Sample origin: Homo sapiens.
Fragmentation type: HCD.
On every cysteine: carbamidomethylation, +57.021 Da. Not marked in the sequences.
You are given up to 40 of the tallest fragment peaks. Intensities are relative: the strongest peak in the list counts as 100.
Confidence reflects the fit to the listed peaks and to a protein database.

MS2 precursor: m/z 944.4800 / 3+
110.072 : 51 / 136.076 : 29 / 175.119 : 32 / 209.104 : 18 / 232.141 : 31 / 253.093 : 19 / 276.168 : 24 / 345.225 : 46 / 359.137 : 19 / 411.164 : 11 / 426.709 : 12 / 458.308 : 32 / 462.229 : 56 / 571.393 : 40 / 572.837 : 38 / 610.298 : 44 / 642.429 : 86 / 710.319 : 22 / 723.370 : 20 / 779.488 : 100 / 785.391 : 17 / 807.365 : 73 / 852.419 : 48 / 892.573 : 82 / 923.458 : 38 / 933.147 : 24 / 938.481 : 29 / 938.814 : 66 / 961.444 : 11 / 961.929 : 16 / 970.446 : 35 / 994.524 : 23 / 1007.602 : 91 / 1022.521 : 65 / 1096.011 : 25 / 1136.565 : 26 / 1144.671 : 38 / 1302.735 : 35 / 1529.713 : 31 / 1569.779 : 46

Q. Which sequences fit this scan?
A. RHAMNLEAVNTYEGTHDIHALILGR 99%

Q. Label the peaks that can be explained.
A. y1 +R (175.119), y2 +G (232.141), y3 +L (345.225), y4 +I (458.308), y5 +L (571.393), y6 +A (642.429), y7 +H (779.488), y8 +I (892.573), y9 +D (1007.602), y10 +H (1144.671), y10(2+) (572.837), y12 +GT (1302.735), b6 (723.370), b7 +E (852.419), b7(2+) (426.709), b8 +A (923.458), b8(2+) (462.229), b9 +V (1022.521), b10 +N (1136.565), b13 +TYE (1529.713), b17(2+) (970.446), b17-H2O(2+) (961.444), b17-NH3(2+) (961.929), a9 (994.524), p-H2O(3+) (938.481), p-NH3(3+) (938.814), int. HA (209.104), int. HD (253.093), int. GTHD (411.164), Imm-H (110.072), Imm-Y (136.076)

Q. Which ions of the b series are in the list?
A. b6, b7, b8, b9, b10, b13 and b17.